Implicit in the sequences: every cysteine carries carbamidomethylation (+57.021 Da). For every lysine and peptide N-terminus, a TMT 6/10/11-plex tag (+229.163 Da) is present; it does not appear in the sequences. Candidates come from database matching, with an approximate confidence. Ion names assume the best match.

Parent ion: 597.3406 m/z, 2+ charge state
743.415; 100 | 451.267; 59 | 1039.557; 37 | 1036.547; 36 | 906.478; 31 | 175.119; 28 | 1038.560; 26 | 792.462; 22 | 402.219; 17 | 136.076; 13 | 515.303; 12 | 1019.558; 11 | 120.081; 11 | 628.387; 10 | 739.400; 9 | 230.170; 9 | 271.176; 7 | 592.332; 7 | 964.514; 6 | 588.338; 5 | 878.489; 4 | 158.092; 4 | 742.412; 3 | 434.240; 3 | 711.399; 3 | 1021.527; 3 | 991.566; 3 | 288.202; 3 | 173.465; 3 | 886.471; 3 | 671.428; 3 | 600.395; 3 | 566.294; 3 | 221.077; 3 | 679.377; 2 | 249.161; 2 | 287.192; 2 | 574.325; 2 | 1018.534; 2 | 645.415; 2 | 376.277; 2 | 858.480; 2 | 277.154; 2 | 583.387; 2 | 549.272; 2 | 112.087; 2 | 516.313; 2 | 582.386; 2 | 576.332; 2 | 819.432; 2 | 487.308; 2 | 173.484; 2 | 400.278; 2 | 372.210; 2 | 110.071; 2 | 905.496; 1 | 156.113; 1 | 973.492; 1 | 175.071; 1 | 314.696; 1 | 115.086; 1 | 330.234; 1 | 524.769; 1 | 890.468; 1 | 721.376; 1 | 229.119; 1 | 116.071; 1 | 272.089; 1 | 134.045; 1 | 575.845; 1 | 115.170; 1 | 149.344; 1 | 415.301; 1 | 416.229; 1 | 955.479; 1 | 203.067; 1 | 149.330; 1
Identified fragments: y1 +R = 175.119; y2 +L = 288.202; y3 +Y = 451.267; y4 +D = 566.294; y5 +L = 679.377; y6 +L = 792.462; b1 +G = 287.192; b2 +D = 402.219; b3 +L = 515.303; b4 +L = 628.387; b5 +D = 743.415; b6 +Y = 906.478; b7 +L = 1019.558; y1-NH3 = 158.092; y2-NH3 = 271.176; y3-NH3 = 434.240; y4-NH3 = 549.272; y7-NH3 = 890.468; a3 = 487.308; a4 = 600.395; a7 = 991.566; precursor-H2O(2+) = 588.338; internal-DL = 229.119; internal-YL-CO = 249.161; internal-YL = 277.154; immonium R-NH3 = 112.087; immonium Y = 136.076; whole tag = 230.170
ID: GDLLDYLR (confidence 99%)
Calculated monoisotopic mass: 1192.6655 Da; Precursor mass error: +1.0 ppm; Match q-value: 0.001; Protein's organism: Chlamydomonas reinhardtii

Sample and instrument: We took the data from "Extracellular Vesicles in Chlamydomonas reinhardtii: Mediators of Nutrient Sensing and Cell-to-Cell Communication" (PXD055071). The biological material was derived from Chlamydomonas reinhardtii. The study examines extracellular vesicles released by the green microalga Chlamydomonas reinhardtii at different growth stages and under nitrogen depletion. EV proteomes were compared across logarithmic growth, nitrogen depletion and plateau (stationary) stage cultures, each in triplicate. Cells grown in TAP or nitrogen-free TAP under continuous light at 25 °C; extracellular vesicles isolated from culture medium and proteins analysed by LC-MS/MS on an Orbitrap Fusion. The enzyme used for digestion was trypsin. Acquisition: HCD on Orbitrap Fusion.